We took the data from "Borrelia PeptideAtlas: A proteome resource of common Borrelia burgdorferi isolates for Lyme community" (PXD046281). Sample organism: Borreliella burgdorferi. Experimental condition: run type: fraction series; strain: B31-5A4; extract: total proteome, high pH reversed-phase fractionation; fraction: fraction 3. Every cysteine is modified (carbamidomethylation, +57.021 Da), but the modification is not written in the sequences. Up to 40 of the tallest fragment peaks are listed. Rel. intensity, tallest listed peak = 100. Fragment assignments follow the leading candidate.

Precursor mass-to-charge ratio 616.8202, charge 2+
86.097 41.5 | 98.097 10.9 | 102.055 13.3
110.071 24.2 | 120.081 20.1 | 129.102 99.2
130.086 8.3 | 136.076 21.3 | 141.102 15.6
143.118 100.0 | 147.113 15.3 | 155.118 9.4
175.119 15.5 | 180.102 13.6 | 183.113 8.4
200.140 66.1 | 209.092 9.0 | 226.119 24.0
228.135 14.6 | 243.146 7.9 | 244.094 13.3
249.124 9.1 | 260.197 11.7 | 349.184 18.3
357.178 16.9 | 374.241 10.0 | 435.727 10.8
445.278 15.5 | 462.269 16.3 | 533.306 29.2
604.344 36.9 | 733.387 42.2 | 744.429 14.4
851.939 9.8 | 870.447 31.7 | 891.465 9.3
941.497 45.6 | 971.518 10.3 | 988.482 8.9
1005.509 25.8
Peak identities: 147.113 (y1); 260.197 (y2); 374.241 (y3); 445.278 (y4); 744.429 (y7); 891.465 (y8); 1005.509 (y9); 228.135 (b2); 129.102 (y1-H2O); 130.086 (y1-NH3); 941.497 (y9-CH4SO); 988.482 (y9-NH3); 200.140 (a2); 86.097 (L/I immonium); 102.055 (E immonium)
Rank 1: NINM(+15.99)EGIANLK
Conf.: confident, 99%
Also possible: none close
Formula: C51H89N15O18S; Calculated monoisotopic mass: 1231.6231 Da; Error: +2.2 ppm; Explained intensity: 43%; Bond coverage: 7 of 10; Measured neutral mass: 1231.626 Da; Order not fixed by the main ion series: N1-I2, E5-I7